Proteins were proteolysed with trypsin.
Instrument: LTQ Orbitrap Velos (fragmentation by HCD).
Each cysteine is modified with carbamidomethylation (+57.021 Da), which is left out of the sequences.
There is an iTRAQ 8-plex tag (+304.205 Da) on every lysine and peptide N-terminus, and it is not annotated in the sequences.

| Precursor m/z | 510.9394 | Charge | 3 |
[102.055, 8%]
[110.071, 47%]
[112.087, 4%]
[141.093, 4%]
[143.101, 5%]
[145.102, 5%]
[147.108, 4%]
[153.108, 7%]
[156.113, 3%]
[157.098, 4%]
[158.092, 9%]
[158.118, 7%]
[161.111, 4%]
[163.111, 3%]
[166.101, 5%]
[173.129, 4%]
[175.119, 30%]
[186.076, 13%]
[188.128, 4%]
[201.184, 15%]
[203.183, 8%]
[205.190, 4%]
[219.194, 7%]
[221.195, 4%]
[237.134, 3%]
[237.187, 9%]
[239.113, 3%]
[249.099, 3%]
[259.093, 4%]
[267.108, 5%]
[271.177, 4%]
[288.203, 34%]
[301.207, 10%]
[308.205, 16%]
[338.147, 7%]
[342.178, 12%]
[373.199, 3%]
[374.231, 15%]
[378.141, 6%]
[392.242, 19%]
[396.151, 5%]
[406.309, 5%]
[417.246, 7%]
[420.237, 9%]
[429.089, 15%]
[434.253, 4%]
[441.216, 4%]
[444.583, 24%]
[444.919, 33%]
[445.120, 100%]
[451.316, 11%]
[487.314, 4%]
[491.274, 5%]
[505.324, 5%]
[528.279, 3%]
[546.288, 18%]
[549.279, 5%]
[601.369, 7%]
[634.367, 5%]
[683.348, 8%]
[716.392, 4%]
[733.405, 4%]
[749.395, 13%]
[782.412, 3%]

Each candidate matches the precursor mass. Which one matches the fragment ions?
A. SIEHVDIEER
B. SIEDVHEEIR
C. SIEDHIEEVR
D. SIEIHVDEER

B - SIEDVHEEIR. Matches (b and y ions) = 5 for A, 11 for B, 6 for C and 4 for D.

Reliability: 99%
What each peak is: 102.06 [imm E], 110.07 [imm H], 112.09 [imm R-NH3], 158.09 [y_1-NH3], 175.12 [y_1], 271.18 [y_2-NH3], 288.20 [y_2], 342.18 [y_5^2], 378.14 [int HEE-H2O], 392.24 [b_1], 396.15 [int HEE], 417.25 [y_3], 487.31 [b_2-H2O], 505.32 [b_2], 528.28 [y_4-H2O], 546.29 [y_4], 634.37 [b_3], 683.35 [y_5], 749.40 [b_4], 782.41 [y_6]